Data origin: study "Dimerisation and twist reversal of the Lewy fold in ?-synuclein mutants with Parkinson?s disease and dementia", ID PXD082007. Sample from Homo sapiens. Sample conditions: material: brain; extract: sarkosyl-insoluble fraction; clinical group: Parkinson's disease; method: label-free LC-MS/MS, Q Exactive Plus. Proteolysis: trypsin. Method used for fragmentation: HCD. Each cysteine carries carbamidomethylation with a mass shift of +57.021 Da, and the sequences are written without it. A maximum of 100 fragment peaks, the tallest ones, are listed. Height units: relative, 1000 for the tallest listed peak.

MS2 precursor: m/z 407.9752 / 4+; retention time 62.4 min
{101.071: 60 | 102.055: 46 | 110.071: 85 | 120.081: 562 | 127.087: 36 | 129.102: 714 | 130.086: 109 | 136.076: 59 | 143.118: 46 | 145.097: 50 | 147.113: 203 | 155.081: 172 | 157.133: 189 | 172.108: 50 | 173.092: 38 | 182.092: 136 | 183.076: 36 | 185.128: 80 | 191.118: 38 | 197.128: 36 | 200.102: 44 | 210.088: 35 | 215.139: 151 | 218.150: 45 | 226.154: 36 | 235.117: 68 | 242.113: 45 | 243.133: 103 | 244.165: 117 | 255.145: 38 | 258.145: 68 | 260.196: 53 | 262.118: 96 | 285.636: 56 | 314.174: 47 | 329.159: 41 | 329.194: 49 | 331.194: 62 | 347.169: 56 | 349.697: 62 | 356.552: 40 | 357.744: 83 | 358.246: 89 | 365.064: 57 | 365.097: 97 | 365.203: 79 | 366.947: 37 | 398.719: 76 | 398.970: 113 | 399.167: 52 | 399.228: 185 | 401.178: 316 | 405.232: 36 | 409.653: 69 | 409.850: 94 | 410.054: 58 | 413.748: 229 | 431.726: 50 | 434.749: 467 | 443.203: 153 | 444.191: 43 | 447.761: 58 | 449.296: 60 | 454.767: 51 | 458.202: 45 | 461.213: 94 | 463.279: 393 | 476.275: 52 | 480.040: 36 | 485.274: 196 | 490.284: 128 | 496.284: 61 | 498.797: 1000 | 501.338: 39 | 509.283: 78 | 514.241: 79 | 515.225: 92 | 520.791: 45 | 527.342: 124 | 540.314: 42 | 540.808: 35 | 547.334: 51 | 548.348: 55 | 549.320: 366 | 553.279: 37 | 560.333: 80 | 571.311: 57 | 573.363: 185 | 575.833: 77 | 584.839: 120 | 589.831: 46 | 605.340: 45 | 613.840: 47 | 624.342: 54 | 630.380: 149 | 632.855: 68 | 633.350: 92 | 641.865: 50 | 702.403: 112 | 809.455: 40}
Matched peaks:
| m/z | ion |
|---|---|
| 147.113 | y1 +K |
| 571.311 | y4 +HMR |
| 413.748 | y6++ +VR |
| 463.279 | y7++ +V |
| 498.797 | y8++ +A |
| 549.320 | y9++ +T |
| 584.839 | y10++ +A |
| 641.865 | y11++ +N |
| 200.102 | b2 +QA |
| 347.169 | b3 +F |
| 461.213 | b4 +N |
| 129.102 | y1-H2O |
| 130.086 | y1-NH3 |
| 809.455 | y6-NH3 |
| 405.232 | y6-NH3++ |
| 454.767 | y7-NH3++ |
| 490.284 | y8-NH3++ |
| 540.314 | y9-H2O++ |
| 540.808 | y9-NH3++ |
| 575.833 | y10-H2O++ |
| 632.855 | y11-H2O++ |
| 633.350 | y11-NH3++ |
| 182.092 | b2-H2O |
| 183.076 | b2-NH3 |
| 329.159 | b3-H2O |
| 443.203 | b4-H2O |
| 444.191 | b4-NH3 |
| 514.241 | b5-H2O |
| 515.225 | b5-NH3 |
| 101.071 | a1 |
| 172.108 | a2 |
| 145.097 | int. AT-CO |
| 155.081 | int. AT-H2O |
| 173.092 | int. AT |
| 262.118 | int. FN |
| 110.071 | H immonium |
| 120.081 | F immonium |
ID: QAFNATAVVRHMRK
Probability: 99%
Modifications: none | Formula: C70H117N25O18S | Monoisotopic mass: 1627.8729 Da | Mass error: -0.7 ppm | Matched intensity: 52% | Cleavages seen: 9 of 13 | Stretches of unproven order: Q1-A2, V9-R10, H11-R13